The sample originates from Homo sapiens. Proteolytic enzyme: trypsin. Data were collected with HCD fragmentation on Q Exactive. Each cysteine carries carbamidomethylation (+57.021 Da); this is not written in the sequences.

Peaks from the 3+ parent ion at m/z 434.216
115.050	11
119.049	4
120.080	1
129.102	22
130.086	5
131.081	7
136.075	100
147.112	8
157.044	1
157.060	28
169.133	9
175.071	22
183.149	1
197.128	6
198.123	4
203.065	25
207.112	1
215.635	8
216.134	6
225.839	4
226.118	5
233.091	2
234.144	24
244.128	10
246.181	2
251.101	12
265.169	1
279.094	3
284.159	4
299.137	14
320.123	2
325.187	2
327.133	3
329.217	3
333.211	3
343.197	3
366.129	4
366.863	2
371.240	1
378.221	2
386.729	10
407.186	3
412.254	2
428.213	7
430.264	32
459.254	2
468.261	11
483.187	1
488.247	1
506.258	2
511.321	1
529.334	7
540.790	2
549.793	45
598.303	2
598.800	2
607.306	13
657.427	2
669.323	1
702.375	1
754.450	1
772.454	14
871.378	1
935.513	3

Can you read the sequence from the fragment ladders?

At charge 3+, a precursor m/z of 434.216 gives a neutral mass of 1299.626 Da.

Reading the y ions from the C-terminus, with water plus a proton (19.018) as the start:
y1 147.112: +128.094 = K
y2 234.144: +87.032 = S
y3 333.211: +99.067 = V
y4 430.264: +97.053 = P
y5 529.334: +99.070 = V
y6 657.427: +128.093 = K
y7 772.454: +115.027 = a mass that would fit D
y8 935.513: +163.059 = Y
Step from the final y ion to the whole peptide (MH+): 365.12 = a stretch that the mass alone does not identify

The b-ion series, read from the N-terminus, with a start of 1.007 (one proton):
b2 203.065: +202.058 = a gap, perhaps A + M, or D + S
b3 366.129: +163.064 = Y
b(n) 871.378: +505.249 = a stretch that the mass alone does not identify

Combined: [202.058]YY[115.027]KVPVSK. These steps give only the mass of each gap.

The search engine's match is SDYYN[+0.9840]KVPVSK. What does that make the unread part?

SD accounts for the 202.058 gap (calc. 202.059).
N[+0.9840] accounts for the 115.027 gap (calc. 115.027).
Whole peptide: calculated 1299.635 Da, measured 1299.626.

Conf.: 99%
Peak identities: 147.112 y1; 234.144 y2; 333.211 y3; 430.264 y4; 215.635 y4(2+); 529.334 y5; 265.169 y5(2+); 657.427 y6; 329.217 y6(2+); 772.454 y7; 386.729 y7(2+); 935.513 y8; 468.261 y8(2+); 549.793 y9(2+); 366.863 y9(3+); 607.306 y10(2+); 203.065 b2; 366.129 b3; 871.378 b7; 129.102 y1-18; 130.086 y1-17; 216.134 y2-18; 412.254 y4-18; 511.321 y5-18; 378.221 y7-17(2+); 459.254 y8-18(2+); 540.790 y9-18(2+); 598.303 y10-18(2+); 175.071 a2; 428.213 precursor-18(3+); 169.133 int. VP-28; 197.128 int. VP; 244.128 int. N[+0.9840]K; 251.101 int. DY-28; 279.094 int. DY; 284.159 int. PVS; 299.137 int. YY-28; 327.133 int. YY; 343.197 int. N[+0.9840]KV; 506.258 int. YN[+0.9840]KV; 136.075 immonium Y; 598.800 y10-18(2+) iso1